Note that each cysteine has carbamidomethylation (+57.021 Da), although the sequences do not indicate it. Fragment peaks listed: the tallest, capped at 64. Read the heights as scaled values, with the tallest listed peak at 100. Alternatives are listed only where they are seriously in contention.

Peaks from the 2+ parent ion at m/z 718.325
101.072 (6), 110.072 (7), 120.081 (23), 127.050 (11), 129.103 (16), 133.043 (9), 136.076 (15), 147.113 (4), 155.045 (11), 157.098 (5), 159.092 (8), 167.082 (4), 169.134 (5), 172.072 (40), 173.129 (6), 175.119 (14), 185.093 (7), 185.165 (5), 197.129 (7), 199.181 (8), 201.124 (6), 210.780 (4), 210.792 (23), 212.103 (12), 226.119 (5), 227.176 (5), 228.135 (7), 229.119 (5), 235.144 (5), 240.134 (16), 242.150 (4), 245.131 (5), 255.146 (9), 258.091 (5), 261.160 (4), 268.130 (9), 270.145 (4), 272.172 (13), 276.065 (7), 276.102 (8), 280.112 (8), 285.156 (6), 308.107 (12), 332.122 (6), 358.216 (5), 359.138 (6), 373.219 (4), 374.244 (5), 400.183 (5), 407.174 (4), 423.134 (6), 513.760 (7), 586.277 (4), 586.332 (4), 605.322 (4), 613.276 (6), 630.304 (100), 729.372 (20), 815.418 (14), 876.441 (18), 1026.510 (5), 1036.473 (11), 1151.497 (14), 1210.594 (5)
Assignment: GNLDCFVPCTPR
Posterior probability: 99%
Calculated mass: 1434.6384 Da | Cleavages seen: 9 of 11 | Order not shown by the fragments: G1-N2, P8-C9
Identified fragments: 175.119 = y1; 272.172 = y2; 373.219 = y3; 630.304 = y5; 729.372 = y6; 876.441 = y7; 1036.473 = y8; 1151.497 = y9; 172.072 = b2; 285.156 = b3; 400.183 = b4; 255.146 = y2-NH3; 613.276 = y5-NH3; 155.045 = b2-NH3; 268.130 = b3-NH3; 169.134 = internal-VP-CO; 197.129 = internal-VP; 201.124 = internal-LD-CO; 228.135 = internal-NL; 229.119 = internal-LD; 258.091 = internal-PC; 276.065 = internal-DC; 280.112 = internal-CF-CO; 308.107 = internal-CF; 359.138 = internal-PCT; 407.174 = internal-CFV; 423.134 = internal-DCF; 120.081 = imm. F; 133.043 = imm. C(cam)

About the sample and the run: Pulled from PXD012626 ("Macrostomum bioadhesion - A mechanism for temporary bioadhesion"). The sample was sourced from Macrostomum lignano. The sample: strain: DV1. The enzyme used for digestion was trypsin. Acquisition details: instrument Q Exactive, fragmentation HCD.